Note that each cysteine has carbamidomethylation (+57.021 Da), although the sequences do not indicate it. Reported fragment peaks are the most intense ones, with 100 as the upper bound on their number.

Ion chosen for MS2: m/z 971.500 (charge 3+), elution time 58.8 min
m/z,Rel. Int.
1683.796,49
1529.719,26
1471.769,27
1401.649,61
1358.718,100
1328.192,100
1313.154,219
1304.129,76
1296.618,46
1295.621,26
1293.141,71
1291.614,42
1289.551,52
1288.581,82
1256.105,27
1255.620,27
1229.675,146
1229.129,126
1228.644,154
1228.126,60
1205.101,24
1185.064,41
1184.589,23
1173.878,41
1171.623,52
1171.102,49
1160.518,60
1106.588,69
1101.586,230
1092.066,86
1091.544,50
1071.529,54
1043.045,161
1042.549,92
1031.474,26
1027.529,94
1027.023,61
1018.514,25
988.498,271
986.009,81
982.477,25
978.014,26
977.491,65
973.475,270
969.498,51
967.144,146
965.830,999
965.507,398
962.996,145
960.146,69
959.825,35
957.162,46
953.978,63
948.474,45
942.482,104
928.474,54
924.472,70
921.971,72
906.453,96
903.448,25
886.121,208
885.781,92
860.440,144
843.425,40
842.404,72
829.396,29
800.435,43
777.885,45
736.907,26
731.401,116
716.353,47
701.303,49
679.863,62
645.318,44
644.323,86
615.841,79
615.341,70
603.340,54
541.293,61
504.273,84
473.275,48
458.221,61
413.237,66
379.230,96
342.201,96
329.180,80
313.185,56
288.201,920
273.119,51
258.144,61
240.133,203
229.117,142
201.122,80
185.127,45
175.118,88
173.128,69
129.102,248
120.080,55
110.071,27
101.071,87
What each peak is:
y1 +R 175.118
y2 +L 288.201
y4 +TD 504.273
y5 +V 603.340
y6 +Q 731.401
y7 +E 860.440
y8 +Q 988.498
y9 +L 1101.586
y10 +K 1229.675
y10^2 615.341
y11 +E 1358.718
y11^2 679.863
y13^2 +QL 800.435
y15^2 +NE 921.971
y16^2 +Q 986.009
y17^2 +I 1042.549
y18^2 +K 1106.588
y19^2 +E 1171.102
y20^2 +N 1228.126
y22^2 +AE 1328.192
y22^3 885.781
b2 +EK 258.144
b3 +A 329.180
b4 +E 458.221
b6 +NE 701.303
b7 +K 829.396
b8 +I 942.482
b10 +QN 1184.589
b13^2 +EQL 777.885
b14 +E 1683.796
b14^2 842.404
b15^2 +K 906.453
b16^2 +L 962.996
b17^2 +Q 1027.023
b18^2 +E 1091.544
b20^2 +QV 1205.101
b21^2 +T 1255.620
b22^2 +D 1313.154
y7-NH3 843.425
y16-NH3^2 977.491
b2-H2O 240.133
b8-H2O 924.472
b11-H2O 1295.621
b16-H2O^2 953.978
b17-NH3^2 1018.514
b22-H2O^2 1304.129
precursor-H2O^3 965.507
precursor-NH3^3 965.830
internal VT-CO 173.128
internal VT 201.122
internal DL 229.117
imm(Q) 101.071
y10^2 M+1 615.841
y22^3 M+1 886.121
b17^2 M+1 1027.529
y17^2 M+1 1043.045
Interpretation: EKAENEKIQNEQLEKLQEQVTDLR
P(correct): 99%
Formula: C122H206N36O46
Backbone bonds with an ion: 21 of 23
From protein: Nucleoprotein TPR (TPR, P12270)
Taxon: Homo sapiens
Order taken from the database: E1-K2, Q12-L13

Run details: The sample derives from Homo sapiens. The sample: extract: whole proteome; method: triplex SILAC (light/medium/heavy), basic reversed-phase fractionation, Q Exactive; silac mix: light lenalidomide 1 uM, medium lenalidomide 10 uM, heavy DMSO; fraction: 22. The protease here was trypsin. Fragmented using HCD.